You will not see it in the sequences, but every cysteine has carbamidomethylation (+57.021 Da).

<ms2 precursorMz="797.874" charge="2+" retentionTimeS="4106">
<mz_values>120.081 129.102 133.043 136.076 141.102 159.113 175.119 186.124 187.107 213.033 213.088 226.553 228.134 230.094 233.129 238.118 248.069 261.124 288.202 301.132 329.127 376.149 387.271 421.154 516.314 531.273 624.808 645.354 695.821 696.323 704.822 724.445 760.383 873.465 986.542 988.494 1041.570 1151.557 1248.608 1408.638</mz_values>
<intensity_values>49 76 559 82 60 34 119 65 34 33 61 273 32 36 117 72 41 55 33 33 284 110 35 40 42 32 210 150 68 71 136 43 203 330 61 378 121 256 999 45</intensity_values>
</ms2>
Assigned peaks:
175.119: y1
288.202: y2
387.271: y3
516.314: y4
645.354: y5
760.383: y6
873.465: y7
988.494: y8
1151.557: y9
1248.608: y10
624.808: y10++
1408.638: y11
704.822: y11++
187.107: b2
695.821: y11-H2O++
329.127: b3-H2O
159.113: a2
233.129: int(PY-CO)
248.069: int(SC)
261.124: int(PY)
376.149: int(PYD)
421.154: int(CPY)
133.043: imm C(cam)
136.076: imm Y
696.323: y11-H2O++ isotope
Candidates, best first:
- VSCPYDLDEEVLR, probability 99%
Mods: only the fixed ones | Molecular formula: C68H107N17O25S | Theoretical neutral mass: 1593.7345 Da | Explained intensity: 81% | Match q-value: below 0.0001 | Species: Fervidobacterium pennivorans | Residues whose order the peaks leave open: V1-S2

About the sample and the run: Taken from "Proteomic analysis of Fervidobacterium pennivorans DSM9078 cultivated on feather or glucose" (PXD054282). The biological material was derived from Fervidobacterium pennivorans DSM 9078. Recorded for this sample: strain: DSM 9078; genome: CP003260. Protein digestion was performed with trypsin. Mass spectrometer used: Orbitrap Exploris 480.